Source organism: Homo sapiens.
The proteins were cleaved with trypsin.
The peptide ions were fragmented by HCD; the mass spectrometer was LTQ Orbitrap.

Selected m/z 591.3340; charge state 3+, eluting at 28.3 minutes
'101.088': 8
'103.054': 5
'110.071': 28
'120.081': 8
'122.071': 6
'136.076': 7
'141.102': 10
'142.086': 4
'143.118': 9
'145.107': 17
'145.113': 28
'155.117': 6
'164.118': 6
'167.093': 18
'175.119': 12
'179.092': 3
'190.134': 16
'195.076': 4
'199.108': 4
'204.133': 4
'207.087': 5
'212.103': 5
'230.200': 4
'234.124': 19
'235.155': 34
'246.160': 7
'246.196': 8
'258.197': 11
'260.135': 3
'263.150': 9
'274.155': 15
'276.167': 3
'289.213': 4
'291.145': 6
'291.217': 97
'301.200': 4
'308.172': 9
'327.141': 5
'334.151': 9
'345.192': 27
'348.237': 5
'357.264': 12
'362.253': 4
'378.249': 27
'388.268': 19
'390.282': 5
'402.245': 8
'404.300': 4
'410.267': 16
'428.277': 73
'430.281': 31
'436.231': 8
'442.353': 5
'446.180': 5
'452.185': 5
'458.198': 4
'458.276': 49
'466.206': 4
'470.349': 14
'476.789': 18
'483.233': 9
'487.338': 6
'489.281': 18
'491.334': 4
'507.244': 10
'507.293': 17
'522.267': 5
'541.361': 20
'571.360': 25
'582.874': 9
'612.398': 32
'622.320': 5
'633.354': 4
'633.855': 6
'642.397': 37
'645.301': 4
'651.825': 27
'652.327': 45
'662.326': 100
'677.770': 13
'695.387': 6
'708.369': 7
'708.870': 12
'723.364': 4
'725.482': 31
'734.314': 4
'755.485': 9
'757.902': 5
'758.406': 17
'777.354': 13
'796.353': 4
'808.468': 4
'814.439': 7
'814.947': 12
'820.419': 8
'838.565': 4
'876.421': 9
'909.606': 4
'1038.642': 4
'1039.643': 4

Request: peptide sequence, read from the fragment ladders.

Precursor m/z = 591.3340, charge = 3+, neutral mass = 1770.980 Da.

Take water plus a proton (19.018) as the start and read the y series from the C-terminus:
y1 291.217: +272.199 = K(+144.10)
y2 378.249: +87.032 = S
y3 507.293: +129.044 = E
y4 622.320: +115.027 = D
y5 723.364: +101.044 = T
y6 820.419: +97.055 = P
Step from the last y ion to MH+: 951.57 = a gap (residues unknown)

b ions read from the N-terminal end; the starting point is a proton (1.007):
b1 258.197: +257.190 = L/I with the terminal +144.10
b2 357.264: +99.067 = V
b3 470.349: +113.085 = L/I

Given the precursor mass, the b ion at 470.349 and the y ion at 820.419 break bonds that are 482.23 apart: a gap (residues unknown)

That gives (+144.10)-LVL<482.23>PTDESK(+144.10); these steps do not settle the rest. Read L as L or I.

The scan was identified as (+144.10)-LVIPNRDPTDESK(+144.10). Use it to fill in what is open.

- PNRD: calculated 482.224, observed 482.23
Whole peptide: calculated 1770.972 Da, measured 1770.980.

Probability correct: 0.99
Peak labels: 291.217 [y1], 378.249 [y2], 507.293 [y3], 622.320 [y4], 723.364 [y5], 820.419 [y6], 651.825 [y10++], 708.369 [y11++], 757.902 [y12++], 258.197 [b1], 357.264 [b2], 470.349 [b3], 476.789 [b7++], 633.354 [b10++], 489.281 [y3-H2O], 410.267 [b6-H2O++], 230.200 [a1], 442.353 [a3], 483.233 [internal-PNRD], 708.870 [y11++ iso1]